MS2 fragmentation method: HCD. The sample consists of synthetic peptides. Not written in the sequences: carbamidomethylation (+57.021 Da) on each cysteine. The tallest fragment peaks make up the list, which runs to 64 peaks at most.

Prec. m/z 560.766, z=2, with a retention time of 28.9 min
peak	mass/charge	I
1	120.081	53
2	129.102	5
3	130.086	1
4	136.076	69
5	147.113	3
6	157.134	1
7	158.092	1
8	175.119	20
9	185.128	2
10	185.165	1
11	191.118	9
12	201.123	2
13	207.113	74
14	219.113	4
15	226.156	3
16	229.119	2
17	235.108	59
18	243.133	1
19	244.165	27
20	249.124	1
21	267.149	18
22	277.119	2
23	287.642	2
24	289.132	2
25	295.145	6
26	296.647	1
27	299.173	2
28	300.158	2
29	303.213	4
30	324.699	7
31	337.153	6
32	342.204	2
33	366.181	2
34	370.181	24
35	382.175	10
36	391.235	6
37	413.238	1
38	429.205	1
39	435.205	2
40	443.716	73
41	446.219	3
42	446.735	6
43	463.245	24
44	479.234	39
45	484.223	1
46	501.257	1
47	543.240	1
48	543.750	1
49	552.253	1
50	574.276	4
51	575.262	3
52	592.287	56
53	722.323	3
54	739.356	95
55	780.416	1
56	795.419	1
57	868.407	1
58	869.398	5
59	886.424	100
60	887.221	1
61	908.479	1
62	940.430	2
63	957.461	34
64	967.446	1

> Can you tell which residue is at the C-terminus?
R (arginine).

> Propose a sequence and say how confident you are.
1) YAFFECKR | secure, 99%

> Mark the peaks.
F immonium (120.081); Y immonium (136.076); y1-NH3 (158.092); y1 (175.119); int(AF-CO) (191.118); a2 (207.113); int(AF) (219.113); b2 (235.108); int(FE-CO) (249.124); int(FF-CO) (267.149); int(FE) (277.119); y4-H2O^2 (287.642); int(CK) (289.132); int(FF) (295.145); y4^2 (296.647); y2 (303.213); int(AFF) (366.181); y5^2 (370.181); b3 (382.175); y6-NH3^2 (435.205); y6^2 (443.716); y3-NH3 (446.219); y3 (463.245); y7^2 (479.234); p-NH3^2 (552.253); y4-H2O (574.276); y4-NH3 (575.262); y4 (592.287); y5-NH3 (722.323); y5 (739.356); y6-H2O (868.407); y6-NH3 (869.398); y6 (886.424); y7-NH3 (940.430); y7 (957.461)

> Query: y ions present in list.
y1, y2, y3, y4, y5, y6 and y7.